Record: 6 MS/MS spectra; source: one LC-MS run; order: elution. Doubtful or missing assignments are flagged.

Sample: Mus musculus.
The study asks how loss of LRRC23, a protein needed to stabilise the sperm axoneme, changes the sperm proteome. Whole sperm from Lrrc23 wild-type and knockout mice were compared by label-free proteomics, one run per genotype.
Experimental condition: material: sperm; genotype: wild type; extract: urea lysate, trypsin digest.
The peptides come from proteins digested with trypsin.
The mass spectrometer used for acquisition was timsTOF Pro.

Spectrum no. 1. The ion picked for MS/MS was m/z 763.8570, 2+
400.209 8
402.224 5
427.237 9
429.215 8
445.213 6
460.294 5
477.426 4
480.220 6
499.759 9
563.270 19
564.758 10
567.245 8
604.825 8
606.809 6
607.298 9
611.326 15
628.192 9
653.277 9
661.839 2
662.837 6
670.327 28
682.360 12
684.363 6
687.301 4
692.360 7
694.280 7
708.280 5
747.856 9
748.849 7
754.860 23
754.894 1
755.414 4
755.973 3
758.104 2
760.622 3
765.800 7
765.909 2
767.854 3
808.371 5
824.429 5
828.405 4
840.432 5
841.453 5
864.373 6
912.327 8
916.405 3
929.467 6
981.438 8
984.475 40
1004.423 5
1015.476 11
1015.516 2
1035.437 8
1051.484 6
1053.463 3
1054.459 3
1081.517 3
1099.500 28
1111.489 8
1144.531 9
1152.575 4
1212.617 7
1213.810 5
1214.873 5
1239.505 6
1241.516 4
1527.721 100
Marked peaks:
611.33: y5
682.36: y6
840.43: y8
984.48: y10
1099.50: y11
1212.62: y12
606.81: y12++
687.30: b7
916.41: b10
1053.46: b11
1239.51: b13
1081.52: y11-H2O
661.84: y13-H2O++
1035.44: b11-H2O
754.86: precursor-H2O++
1054.46: b11 isotope
Best hit: EGQLN[+0.9840]GSSAAHGEIR - 99%
Formula: C61H99N21O25
Error: -8.3 ppm
Cleavages seen: 8 of 14
Protein: Protein FAM118B (Fam118b, Q8C569)
Species: Mus musculus
Precursor neutral mass: 1525.699 Da

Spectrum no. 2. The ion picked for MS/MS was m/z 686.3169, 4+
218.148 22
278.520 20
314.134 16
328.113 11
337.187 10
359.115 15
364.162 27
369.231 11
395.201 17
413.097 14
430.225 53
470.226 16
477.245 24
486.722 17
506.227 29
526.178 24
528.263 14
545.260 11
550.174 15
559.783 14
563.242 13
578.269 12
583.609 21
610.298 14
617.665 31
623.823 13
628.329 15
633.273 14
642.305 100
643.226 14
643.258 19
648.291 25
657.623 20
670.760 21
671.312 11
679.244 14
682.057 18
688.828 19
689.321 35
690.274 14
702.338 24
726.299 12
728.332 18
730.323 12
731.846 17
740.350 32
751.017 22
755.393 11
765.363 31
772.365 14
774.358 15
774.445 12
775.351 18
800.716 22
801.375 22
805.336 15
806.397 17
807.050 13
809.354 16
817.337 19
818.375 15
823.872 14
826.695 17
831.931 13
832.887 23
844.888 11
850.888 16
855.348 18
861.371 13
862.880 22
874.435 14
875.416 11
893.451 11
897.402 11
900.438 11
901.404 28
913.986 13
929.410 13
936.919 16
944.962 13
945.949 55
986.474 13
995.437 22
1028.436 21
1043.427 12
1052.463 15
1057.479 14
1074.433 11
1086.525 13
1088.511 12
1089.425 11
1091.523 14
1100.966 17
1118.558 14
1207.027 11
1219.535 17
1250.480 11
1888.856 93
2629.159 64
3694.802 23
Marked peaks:
218.15: y2
430.23: y4
545.26: y5
642.31: y6
755.39: y7
1118.56: y10
559.78: y10++
623.82: y11++
765.36: y13++
2629.16: y23
861.37: b15++
874.44: y8-H2O
875.42: y8-NH3
726.30: b7-H2O
682.06: precursor-NH3++++
314.13: internal DPT
328.11: internal DDP
364.16: internal PEH
470.23: internal KPED
477.25: internal PEHI
689.32: internal PEHIPD
Best hit: IDDPTDSKPEDWD[-18.0106]KPEHIPDPDAK - 25%; or IDDPT[-18.0106]DSKPEDWDKPEHIPDPDAK - 20%; or ID[-18.0106]DPTDSKPEDWDKPEHIPDPDAK - 10%; or IDD[-18.0106]PTDSKPEDWDKPEHIPDPDAK - 10%
The site of the modification is ambiguous.
Precursor neutral mass: 2741.238 Da

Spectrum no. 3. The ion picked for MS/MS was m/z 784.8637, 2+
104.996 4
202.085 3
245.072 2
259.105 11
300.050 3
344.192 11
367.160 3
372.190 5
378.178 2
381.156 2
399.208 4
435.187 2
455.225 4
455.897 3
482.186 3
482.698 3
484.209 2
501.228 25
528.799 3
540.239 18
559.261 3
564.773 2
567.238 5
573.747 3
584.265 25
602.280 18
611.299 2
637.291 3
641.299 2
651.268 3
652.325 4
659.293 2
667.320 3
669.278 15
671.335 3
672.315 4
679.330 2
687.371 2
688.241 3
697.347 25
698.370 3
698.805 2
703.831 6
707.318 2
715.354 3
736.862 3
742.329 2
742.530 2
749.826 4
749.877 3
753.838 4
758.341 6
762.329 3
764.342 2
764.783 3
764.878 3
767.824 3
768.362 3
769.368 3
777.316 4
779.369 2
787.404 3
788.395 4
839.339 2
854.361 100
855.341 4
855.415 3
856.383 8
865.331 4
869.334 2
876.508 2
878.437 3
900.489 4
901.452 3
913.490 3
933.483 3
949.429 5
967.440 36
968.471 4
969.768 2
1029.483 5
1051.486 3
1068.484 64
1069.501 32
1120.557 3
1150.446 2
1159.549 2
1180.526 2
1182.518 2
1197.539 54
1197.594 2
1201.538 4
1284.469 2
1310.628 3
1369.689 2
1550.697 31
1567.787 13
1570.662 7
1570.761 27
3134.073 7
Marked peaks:
540.24: y4
669.28: y5
854.36: y7
967.44: y8
1068.48: y9
1197.54: y10
1310.63: y11
202.09: b2
259.11: b3
372.19: b4
501.23: b5
602.28: b6
715.35: b7
1029.48: b10
651.27: y5-H2O
949.43: y8-H2O
1051.49: y9-NH3
1180.53: y10-NH3
703.83: y13-H2O++
584.27: b6-H2O
697.35: b7-H2O
344.19: a4
Best hit: [+57.0215]-SGGIETIANEYSDR - 75%
Precursor neutral mass: 1567.713 Da

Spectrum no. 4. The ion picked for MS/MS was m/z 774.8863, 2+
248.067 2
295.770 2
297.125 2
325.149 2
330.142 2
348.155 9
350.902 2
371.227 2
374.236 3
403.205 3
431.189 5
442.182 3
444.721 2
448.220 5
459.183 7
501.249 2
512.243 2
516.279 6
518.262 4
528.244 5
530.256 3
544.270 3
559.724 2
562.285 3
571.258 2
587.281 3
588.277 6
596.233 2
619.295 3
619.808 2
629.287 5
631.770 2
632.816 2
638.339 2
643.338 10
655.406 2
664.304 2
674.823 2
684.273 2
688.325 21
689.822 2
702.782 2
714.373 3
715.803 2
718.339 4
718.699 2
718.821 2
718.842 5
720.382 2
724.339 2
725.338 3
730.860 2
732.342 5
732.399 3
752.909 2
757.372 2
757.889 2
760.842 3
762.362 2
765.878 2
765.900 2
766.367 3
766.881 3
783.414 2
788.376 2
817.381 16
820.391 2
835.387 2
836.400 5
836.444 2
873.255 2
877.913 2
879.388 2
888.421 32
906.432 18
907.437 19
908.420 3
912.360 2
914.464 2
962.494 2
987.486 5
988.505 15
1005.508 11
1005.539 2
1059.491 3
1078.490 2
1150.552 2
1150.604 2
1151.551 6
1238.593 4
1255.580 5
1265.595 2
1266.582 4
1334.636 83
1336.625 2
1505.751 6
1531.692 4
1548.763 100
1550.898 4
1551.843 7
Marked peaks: none
Best hit: unassigned
Precursor neutral mass: 1547.758 Da

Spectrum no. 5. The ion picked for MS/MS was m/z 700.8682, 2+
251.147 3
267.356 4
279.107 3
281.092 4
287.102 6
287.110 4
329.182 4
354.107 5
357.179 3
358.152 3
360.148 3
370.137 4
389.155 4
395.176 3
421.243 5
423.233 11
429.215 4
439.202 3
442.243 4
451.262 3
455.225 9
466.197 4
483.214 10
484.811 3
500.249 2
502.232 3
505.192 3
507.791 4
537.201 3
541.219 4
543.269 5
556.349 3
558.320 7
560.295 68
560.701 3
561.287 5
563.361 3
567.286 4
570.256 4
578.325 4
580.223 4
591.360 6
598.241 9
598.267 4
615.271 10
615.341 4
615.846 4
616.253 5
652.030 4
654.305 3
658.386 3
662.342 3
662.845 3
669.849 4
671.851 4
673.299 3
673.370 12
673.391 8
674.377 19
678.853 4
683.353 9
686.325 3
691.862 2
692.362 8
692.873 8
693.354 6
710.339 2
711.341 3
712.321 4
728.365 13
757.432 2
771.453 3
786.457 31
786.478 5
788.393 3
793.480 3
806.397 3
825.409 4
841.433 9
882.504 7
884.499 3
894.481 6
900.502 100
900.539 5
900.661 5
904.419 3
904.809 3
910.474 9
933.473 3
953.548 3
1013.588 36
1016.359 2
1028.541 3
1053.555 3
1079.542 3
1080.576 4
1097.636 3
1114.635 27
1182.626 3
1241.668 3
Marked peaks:
423.23: y3
560.30: y4
673.37: y5
786.46: y6
900.50: y7
1013.59: y8
1114.64: y9
287.10: b2
615.27: b5
728.37: b6
841.43: b7
1079.54: b9
543.27: y4-NH3
882.50: y7-H2O
442.24: y7-NH3++
370.14: b3-H2O
483.21: b4-H2O
598.24: b5-NH3
710.34: b6-H2O
711.34: b6-NH3
360.15: a3
691.86: precursor-H2O++
692.36: precursor-NH3++
329.18: internal NTI
Best hit: D[+57.0215]NTINLIHTFR - 35%; or [+57.0215]-DNTINLIHTFR - 30%
The site of the modification is ambiguous.
Precursor neutral mass: 1399.722 Da

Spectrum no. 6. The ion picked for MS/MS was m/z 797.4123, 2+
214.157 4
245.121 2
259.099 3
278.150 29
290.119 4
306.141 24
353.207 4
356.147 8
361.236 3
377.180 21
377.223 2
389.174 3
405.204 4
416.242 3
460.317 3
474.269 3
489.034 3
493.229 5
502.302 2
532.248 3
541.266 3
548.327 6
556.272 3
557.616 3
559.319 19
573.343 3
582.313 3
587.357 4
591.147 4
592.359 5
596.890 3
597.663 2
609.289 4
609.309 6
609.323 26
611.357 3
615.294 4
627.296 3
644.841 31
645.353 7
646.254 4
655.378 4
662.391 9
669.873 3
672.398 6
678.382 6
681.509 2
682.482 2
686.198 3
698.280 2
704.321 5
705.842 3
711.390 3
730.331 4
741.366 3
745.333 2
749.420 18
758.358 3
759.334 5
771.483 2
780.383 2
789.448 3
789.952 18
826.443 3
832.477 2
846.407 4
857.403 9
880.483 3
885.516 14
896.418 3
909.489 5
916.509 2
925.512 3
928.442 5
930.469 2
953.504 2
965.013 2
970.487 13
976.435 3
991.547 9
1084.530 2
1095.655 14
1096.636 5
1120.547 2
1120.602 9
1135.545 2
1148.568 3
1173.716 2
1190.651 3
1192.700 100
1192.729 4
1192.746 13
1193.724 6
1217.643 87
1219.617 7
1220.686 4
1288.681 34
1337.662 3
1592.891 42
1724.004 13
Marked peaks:
460.32: y4
662.39: y6
749.42: y7
991.55: y9
1120.60: y10
1217.64: y11
609.32: y11++
1288.68: y12
644.84: y12++
306.14: b2
377.18: b3
573.34: y5-H2O
645.35: y6-NH3
278.15: a2
356.15: internal PEE
627.30: internal PEEISA
Best hit: [+57.0215]-TFAPEEISAMVLTK - 65%
Precursor neutral mass: 1592.810 Da